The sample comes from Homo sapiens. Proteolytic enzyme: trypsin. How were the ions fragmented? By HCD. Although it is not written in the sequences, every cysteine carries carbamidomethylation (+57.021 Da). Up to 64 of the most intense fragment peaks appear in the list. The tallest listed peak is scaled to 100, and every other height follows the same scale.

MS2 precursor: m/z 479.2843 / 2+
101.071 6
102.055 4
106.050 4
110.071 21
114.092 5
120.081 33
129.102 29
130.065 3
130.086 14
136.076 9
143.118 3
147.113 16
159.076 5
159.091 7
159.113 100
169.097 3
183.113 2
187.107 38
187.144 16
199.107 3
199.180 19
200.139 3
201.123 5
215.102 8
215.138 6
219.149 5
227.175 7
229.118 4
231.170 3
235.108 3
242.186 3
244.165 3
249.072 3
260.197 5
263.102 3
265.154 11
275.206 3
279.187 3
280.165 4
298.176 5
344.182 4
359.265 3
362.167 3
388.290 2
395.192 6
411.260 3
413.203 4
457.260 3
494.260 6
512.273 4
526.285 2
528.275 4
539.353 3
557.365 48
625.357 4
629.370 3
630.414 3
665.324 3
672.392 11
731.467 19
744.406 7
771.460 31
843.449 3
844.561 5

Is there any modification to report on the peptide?
No.

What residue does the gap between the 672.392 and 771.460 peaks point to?
Between the peaks lies a gap of 99.068, matching valine (V), for which the residue mass is 99.068.

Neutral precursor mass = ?
(m/z − 1.00728) × 2 = 956.554 Da.

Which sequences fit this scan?
SVVDPTVLK
ID confidence: firm, 99%
Runners-up: none found

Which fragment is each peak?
{"y_1-18": 129.102, "y_1-17": 130.086, "y_1": 147.113, "a_2": 159.113, "b_2-18": 169.097, "internal TV-18": 183.113, "b_2": 187.107, "internal PT": 199.107, "internal TV": 201.123, "internal VD": 215.102, "y_2-18": 242.186, "y_2": 260.197, "y_5(2+)": 279.187, "internal PTV-18": 280.165, "internal PTV": 298.176, "y_3": 359.265, "internal PTVL": 411.260, "internal VDPT": 413.203, "y_5-18": 539.353, "y_5": 557.365, "y_6": 672.392, "y_7": 771.460}

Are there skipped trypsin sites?
It has none.

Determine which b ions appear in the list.
b2.

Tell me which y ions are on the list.
y1, y2, y3, y5, y6 and y7.

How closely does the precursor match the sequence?
Since the calculated m/z is 479.2844, the error works out to -0.2 ppm.